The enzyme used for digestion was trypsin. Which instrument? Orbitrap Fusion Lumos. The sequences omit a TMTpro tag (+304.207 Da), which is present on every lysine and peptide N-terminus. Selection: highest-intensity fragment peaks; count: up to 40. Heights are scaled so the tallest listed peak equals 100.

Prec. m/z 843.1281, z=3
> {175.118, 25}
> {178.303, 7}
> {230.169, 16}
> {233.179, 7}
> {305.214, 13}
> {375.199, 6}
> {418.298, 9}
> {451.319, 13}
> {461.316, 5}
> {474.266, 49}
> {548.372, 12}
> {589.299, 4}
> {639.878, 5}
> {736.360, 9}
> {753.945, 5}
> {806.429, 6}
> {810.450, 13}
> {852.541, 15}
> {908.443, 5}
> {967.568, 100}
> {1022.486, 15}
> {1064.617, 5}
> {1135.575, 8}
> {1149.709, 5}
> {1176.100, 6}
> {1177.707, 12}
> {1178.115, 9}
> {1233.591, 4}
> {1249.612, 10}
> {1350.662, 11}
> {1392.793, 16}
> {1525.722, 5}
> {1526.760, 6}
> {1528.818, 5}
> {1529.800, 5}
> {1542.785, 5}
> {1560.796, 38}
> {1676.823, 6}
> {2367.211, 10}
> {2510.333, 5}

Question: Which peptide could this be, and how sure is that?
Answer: KDDPLTNLNTAFDVAER (confidence 99%)

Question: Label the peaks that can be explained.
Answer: 175.118 y1, 305.214 intact tag, 375.199 y3, 474.266 y4, 639.878 b6(2+), 736.360 y6, 852.541 b2, 908.443 y8, 967.568 b3, 1022.486 y9, 1064.617 b4, 1135.575 y10, 1149.709 a5, 1177.707 b5, 1249.612 y11, 1350.662 y12, 1392.793 b7, 1542.785 y14-18, 1560.796 y14

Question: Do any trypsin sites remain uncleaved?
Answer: Missed cleavage count: 1; located after K1.

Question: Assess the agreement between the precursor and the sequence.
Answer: Calc. m/z 843.1264, error +2.0 ppm.

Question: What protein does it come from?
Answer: Alpha-actinin-1 (Actn1, Q7TPR4), residues 198 to 214.